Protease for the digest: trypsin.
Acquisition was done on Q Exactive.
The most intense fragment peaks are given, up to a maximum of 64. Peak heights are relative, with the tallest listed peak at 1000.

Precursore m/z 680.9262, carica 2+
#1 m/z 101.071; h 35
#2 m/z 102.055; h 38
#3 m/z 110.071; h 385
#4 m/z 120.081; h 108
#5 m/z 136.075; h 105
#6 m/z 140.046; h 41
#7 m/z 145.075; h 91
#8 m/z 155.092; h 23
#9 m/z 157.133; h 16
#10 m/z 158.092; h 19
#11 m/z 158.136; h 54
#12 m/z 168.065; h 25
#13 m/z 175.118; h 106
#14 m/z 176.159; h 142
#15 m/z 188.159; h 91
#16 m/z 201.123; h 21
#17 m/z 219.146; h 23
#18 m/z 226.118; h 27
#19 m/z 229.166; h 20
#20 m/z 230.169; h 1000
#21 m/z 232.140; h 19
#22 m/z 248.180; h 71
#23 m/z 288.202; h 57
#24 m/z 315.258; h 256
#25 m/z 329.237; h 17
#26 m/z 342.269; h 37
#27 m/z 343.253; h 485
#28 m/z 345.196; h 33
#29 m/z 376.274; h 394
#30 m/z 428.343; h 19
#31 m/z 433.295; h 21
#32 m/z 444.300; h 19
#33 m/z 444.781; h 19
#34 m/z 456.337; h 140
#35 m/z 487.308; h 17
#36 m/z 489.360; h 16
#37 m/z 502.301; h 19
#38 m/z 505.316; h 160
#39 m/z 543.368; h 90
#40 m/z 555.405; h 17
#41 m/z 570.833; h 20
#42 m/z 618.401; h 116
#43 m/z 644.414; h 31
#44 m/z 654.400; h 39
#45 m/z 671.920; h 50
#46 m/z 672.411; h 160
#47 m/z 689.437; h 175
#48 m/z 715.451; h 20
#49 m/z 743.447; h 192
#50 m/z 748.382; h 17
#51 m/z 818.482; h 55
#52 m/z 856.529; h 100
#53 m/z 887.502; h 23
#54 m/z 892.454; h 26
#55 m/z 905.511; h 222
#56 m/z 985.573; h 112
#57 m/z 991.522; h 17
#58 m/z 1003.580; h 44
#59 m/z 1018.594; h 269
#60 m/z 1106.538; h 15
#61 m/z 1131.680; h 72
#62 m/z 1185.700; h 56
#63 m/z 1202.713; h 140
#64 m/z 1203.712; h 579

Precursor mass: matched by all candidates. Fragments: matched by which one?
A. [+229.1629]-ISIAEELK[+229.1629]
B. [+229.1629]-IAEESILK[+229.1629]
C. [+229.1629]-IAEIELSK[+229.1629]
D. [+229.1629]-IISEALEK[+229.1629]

D: [+229.1629]-IISEALEK[+229.1629].

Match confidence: 0.99
Fragment matches: 376.274 y1 +K[+229.1629], 505.316 y2 +E, 618.401 y3 +L, 689.437 y4 +A, 818.482 y5 +E, 905.511 y6 +S, 1018.594 y7 +I, 343.253 b1 +[+229.1629]-I, 456.337 b2 +I, 543.368 b3 +S, 672.411 b4 +E, 743.447 b5 +A, 856.529 b6 +L, 985.573 b7 +E, 487.308 y2-H2O, 887.502 y6-H2O, 654.400 b4-H2O, 315.258 a1, 428.343 a2, 644.414 a4, 715.451 a5, 671.920 precursor-H2O^2, 201.123 IS internal, 102.055 Imm-E, 230.169 tag ion